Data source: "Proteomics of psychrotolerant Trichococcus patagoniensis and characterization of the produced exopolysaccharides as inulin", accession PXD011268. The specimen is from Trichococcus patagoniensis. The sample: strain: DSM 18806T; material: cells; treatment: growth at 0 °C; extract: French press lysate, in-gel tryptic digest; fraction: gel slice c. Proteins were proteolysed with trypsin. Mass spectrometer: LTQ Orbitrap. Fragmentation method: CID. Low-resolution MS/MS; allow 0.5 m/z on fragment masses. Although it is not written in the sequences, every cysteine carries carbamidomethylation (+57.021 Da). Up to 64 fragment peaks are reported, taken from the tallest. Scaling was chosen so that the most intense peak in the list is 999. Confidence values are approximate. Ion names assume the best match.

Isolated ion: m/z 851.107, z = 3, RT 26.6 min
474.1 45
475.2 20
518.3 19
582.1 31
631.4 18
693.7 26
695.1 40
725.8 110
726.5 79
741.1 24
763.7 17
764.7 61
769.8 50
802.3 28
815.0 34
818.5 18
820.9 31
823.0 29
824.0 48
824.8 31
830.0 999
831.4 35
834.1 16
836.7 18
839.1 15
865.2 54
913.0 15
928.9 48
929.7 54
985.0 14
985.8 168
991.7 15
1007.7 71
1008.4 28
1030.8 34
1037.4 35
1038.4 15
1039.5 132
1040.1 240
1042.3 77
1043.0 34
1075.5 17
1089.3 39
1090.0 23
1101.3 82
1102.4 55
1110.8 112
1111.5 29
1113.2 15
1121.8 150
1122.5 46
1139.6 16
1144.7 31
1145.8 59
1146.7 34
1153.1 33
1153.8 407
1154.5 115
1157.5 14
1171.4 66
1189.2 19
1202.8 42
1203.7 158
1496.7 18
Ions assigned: 1153.8 b20++, 985.8 y17++, 1039.5 b18++, 1110.8 y19++, 725.8 y13++, 1042.3 y18++, 865.2 y15++, 928.9 y16++, 474.1 y4, 1089.3 b19++, 582.1 b5, 823.0 b14++
Likeliest peptide: M(ox)LAHLLKYDTTQGRFNGDVEVK 0.99
Molecular formula: C112H179N31O35S
Monoisotopic mass: 2550.2901 Da
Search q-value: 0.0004
Species: Trichococcus patagoniensis
Order taken from the database: M1-A3, Y8-D9, T10-R14, F15-D18, V21-K22